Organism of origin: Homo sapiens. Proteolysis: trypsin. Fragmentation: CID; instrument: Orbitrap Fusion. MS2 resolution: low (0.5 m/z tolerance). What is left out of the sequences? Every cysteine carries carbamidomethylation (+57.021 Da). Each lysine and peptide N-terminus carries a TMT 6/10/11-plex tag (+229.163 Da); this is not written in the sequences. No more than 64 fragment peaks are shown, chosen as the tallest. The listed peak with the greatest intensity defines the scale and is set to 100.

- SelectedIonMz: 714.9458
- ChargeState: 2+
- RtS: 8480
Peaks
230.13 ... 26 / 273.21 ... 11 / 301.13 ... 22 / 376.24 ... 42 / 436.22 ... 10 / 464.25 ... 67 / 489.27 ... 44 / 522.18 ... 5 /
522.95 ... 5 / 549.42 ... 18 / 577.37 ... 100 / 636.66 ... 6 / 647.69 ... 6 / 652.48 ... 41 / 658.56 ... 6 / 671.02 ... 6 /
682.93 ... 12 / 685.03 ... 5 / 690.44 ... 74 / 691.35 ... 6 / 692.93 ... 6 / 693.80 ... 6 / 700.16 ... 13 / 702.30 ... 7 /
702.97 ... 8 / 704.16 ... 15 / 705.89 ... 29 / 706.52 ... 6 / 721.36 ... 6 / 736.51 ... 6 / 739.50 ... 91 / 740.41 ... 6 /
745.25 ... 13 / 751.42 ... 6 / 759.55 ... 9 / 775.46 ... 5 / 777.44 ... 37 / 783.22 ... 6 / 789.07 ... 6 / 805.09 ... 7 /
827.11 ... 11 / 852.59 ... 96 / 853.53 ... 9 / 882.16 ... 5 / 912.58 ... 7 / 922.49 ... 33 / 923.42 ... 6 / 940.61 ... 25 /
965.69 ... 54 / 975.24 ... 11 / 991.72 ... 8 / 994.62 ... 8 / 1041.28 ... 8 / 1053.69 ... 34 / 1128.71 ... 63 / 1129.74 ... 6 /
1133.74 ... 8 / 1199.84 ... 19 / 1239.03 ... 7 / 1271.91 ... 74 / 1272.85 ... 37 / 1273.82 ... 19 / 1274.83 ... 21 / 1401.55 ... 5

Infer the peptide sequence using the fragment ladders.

The 2+ precursor at m/z 714.9458 corresponds to a neutral mass of 1427.877 Da.

y series, C-terminal end first, starting from the mass of water plus a proton (19.018):
y1 376.24: +357.22 = K(+229.16)
y2 489.27: +113.03 = L/I
y3 652.48: +163.21 = Y
y4 739.50: +87.02 = S
y5 852.59: +113.09 = L/I
y6 965.69: +113.10 = L/I
y7 1128.71: +163.02 = Y
End of the y ladder to MH+: 300.17 = A with the terminal +229.16

Stepping through the b ions from the N-terminus, beginning from a proton (1.007):
b1 301.13: +300.12 = A with the terminal +229.16
b2 464.25: +163.12 = Y
b3 577.37: +113.12 = L/I
b4 690.44: +113.07 = L/I
b5 777.44: +87.00 = S
b6 940.61: +163.17 = Y
b7 1053.69: +113.08 = L/I
Going from the last b ion to the whole peptide (MH+ minus water): 357.18 = K(+229.16)

Peptide match AYIISYLK; calc. mass 1427.879 Da. Note that the steps do not separate L from I.

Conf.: 99%
Annotation:
- 273.21: a(1)
- 301.13: b(1)
- 376.24: y(1)
- 436.22: a(2)
- 464.25: b(2)
- 489.27: y(2)
- 549.42: a(3)
- 577.37: b(3)
- 652.48: y(3)
- 690.44: b(4)
- 691.35: b(4) iso1
- 705.89: parent-H2O 2+
- 721.36: y(4)-H2O
- 739.50: y(4)
- 740.41: y(4) iso1
- 759.55: b(5)-H2O
- 777.44: b(5)
- 852.59: y(5)
- 853.53: y(5) iso1
- 912.58: a(6)
- 922.49: b(6)-H2O
- 923.42: b(6)-H2O iso1
- 940.61: b(6)
- 965.69: y(6)
- 1053.69: b(7)
- 1128.71: y(7)
- 1129.74: y(7) iso1